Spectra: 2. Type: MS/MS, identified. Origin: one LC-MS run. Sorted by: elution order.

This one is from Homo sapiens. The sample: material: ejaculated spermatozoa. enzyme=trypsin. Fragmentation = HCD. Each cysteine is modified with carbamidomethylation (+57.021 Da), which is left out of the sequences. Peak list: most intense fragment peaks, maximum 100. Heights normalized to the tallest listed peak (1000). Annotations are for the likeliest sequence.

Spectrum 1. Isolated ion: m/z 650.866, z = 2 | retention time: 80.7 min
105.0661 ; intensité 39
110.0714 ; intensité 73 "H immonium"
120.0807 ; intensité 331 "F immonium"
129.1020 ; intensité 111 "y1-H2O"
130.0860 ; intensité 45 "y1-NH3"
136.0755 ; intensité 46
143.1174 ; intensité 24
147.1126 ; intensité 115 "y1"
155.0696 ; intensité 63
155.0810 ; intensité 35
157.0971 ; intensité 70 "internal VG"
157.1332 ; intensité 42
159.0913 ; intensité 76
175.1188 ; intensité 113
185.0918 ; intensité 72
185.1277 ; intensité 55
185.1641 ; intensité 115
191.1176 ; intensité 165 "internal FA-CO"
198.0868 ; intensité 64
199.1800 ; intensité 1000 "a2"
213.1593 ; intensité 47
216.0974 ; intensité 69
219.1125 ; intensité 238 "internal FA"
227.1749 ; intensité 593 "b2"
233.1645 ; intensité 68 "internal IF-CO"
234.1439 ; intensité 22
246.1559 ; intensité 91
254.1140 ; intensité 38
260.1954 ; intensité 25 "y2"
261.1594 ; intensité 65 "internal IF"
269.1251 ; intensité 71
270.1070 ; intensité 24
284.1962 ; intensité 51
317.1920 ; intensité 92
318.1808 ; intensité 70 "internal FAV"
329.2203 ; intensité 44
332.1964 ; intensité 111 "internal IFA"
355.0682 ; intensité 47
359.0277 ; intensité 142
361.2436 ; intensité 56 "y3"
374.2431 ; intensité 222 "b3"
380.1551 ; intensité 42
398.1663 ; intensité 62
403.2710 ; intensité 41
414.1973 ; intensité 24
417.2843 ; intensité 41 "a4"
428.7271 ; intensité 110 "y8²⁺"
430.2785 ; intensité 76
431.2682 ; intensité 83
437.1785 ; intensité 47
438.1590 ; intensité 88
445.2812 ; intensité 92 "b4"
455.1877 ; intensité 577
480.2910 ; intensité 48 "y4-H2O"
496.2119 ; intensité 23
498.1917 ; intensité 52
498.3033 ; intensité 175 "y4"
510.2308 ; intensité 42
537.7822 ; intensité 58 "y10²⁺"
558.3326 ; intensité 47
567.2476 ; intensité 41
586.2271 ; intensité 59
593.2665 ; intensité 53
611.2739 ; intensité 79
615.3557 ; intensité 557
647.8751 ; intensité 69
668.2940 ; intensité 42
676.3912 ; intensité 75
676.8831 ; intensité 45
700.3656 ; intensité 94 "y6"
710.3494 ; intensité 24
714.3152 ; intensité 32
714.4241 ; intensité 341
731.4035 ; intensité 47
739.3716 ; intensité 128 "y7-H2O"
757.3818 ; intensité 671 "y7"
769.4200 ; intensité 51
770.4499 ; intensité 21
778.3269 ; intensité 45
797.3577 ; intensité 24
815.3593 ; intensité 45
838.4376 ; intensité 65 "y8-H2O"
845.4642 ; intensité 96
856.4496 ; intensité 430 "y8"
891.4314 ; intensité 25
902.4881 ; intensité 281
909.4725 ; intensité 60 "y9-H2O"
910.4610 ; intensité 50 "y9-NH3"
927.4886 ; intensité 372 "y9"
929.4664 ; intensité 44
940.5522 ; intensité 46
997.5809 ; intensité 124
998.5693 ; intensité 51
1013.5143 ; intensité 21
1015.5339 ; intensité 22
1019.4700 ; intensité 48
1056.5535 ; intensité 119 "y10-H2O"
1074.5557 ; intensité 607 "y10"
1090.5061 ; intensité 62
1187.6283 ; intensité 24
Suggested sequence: IIFAVGSDHTLK
Match probability: 99%
Intensity explained: 56%; Backbone bonds with an ion: 9 of 11; Neutral mass: 1299.717 Da; Residues the ladder does not order: S7-D8

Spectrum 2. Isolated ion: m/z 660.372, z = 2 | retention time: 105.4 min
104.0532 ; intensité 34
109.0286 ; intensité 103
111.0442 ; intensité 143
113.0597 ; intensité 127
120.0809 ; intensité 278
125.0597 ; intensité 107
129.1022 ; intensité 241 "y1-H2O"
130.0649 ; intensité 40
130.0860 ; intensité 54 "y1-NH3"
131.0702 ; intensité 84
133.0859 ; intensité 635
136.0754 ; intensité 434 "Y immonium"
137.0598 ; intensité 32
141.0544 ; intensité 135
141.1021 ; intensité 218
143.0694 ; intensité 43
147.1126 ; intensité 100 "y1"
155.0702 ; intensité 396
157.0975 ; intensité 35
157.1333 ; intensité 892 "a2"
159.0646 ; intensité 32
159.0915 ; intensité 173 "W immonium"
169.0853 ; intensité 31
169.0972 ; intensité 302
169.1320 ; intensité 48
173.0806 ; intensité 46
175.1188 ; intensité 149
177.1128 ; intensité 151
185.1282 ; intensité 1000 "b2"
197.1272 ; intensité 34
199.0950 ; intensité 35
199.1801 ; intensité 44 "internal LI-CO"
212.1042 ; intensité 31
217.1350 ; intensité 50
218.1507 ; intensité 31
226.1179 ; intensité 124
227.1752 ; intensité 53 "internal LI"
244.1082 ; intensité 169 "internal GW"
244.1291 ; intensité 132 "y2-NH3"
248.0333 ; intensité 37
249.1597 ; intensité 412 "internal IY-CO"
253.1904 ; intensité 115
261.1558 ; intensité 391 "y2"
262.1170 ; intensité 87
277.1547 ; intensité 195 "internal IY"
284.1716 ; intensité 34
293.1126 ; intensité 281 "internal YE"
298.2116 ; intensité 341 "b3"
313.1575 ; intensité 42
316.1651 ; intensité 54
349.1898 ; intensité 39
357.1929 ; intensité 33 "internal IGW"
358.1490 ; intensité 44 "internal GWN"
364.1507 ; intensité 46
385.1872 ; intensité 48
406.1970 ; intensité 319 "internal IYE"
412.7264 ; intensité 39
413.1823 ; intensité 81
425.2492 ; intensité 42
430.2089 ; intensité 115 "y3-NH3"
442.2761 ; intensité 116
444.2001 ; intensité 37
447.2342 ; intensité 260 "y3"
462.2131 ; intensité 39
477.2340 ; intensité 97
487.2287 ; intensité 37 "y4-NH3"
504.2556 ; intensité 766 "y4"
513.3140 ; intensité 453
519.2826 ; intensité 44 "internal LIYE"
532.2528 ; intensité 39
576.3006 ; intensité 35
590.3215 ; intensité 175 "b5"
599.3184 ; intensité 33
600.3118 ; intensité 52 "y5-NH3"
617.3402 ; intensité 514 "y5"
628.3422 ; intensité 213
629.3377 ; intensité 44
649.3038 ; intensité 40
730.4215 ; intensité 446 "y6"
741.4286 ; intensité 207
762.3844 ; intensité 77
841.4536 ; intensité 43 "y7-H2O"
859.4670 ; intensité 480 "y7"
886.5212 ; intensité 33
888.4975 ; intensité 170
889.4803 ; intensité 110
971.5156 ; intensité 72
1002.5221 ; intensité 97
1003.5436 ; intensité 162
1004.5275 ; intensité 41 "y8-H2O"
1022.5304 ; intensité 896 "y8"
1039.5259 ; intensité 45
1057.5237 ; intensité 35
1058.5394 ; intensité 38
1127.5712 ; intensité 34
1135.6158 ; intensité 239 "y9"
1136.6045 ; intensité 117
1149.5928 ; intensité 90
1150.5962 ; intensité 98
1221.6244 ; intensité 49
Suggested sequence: ALIYEIIGWNK
Match probability: 99%
Intensity explained: 58%; Backbone bonds with an ion: 9 of 10; Neutral mass: 1318.729 Da; Residues the ladder does not order: A1-L2